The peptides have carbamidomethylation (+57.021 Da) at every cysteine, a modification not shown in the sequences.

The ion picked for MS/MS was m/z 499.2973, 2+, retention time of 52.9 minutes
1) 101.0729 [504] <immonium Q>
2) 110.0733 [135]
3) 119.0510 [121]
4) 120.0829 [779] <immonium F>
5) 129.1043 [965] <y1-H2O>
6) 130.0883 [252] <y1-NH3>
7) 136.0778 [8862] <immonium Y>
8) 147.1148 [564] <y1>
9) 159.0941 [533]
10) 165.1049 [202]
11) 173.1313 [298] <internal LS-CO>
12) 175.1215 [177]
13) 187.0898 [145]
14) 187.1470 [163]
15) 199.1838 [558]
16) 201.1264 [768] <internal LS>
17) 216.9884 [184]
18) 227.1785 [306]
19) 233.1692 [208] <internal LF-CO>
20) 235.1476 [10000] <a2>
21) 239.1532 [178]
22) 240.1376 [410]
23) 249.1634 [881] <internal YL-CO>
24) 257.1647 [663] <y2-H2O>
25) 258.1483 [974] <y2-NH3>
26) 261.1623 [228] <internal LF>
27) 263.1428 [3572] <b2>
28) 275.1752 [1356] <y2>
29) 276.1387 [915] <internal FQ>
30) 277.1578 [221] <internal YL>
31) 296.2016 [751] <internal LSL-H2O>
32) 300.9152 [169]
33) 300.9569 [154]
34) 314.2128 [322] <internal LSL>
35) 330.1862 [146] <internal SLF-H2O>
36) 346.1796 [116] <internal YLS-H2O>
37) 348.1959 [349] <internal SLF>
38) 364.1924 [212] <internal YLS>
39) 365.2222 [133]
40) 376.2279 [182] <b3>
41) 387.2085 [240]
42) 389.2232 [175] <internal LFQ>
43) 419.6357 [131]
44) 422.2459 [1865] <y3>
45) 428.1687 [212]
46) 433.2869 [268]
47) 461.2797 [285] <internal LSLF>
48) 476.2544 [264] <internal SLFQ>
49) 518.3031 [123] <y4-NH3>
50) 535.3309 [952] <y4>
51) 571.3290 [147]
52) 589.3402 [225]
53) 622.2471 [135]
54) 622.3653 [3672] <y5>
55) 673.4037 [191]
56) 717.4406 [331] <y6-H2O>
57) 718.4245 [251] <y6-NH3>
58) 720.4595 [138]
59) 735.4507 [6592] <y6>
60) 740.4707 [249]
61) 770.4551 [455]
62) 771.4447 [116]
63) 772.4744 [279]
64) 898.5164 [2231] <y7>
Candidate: VYLSLFQK
Probability: 99%
Other candidates: -
Mods: none
Molecular formula: C49H76N10O12
Precursor mass error: +15.7 ppm
Intensity explained: 89%
Bonds covered: 7 of 7
Source protein: Transcription-repair-coupling factor (mfd, A0A2X0SDE7)
Location: 362-369
Residues the ladder does not order: none

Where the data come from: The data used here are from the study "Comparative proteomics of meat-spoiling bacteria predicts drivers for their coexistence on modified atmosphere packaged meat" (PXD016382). The proteins were cleaved with trypsin. The measurements used Q Exactive HF-X as the mass spectrometer and HCD for fragmentation.